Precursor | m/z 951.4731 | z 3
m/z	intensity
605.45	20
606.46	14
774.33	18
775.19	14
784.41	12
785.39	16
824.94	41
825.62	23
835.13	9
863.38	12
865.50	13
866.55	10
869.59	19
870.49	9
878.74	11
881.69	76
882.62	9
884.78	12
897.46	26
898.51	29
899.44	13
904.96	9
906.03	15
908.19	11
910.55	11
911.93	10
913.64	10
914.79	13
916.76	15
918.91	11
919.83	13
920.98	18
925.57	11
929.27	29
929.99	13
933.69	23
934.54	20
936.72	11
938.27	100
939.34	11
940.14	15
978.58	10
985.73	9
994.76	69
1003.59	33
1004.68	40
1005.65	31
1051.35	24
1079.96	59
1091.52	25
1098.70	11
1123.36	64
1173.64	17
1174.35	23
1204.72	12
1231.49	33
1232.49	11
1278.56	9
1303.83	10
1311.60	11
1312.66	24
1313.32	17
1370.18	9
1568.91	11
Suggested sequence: LDYDTSGLLLLTNDGEFTNLM[+15.9949]THPR
Confidence in the match: 80%
Also possible: LDYDTSGLLLLTNDGEFTNLMTHP[+15.9949]R [5%]; another sequence or form [15%]
Protein match: Pseudouridine synthase (rluB, A0A0H3K887)
Fragment assignments under the best match: 774.33 = y13++ | 824.94 = y14++ | 865.50 = b8 | 881.69 = y15++ | 925.57 = b17-H2O++ | 938.27 = y16++ | 978.58 = b9 | 994.76 = y17++ | 1051.35 = y18++ | 1079.96 = y19++ | 1091.52 = b10 | 1098.70 = b20++ | 1123.36 = y20++ | 1173.64 = y21++ | 1204.72 = b11 | 1231.49 = y22++ | 1312.66 = y23++ | 1370.18 = y24++

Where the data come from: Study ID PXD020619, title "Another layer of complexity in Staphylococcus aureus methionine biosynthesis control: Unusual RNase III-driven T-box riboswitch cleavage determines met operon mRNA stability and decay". Sample origin: Staphylococcus aureus subsp. aureus str. Newman. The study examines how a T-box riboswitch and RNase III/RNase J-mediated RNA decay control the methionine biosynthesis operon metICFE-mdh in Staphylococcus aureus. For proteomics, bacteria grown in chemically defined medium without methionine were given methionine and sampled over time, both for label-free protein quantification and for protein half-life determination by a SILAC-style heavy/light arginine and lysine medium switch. Conditions of this sample: strain: Newman; material: cells; medium: chemically defined medium without methionine; treatment: methionine addition after methionine deprivation; dose: 10 mM methionine; time: 60 min after methionine addition; method: Orbitrap Elite, label-free. Protease for the digest: trypsin. Spectra were acquired by CID fragmentation. Low-resolution MS/MS; allow 0.5 m/z on fragment masses.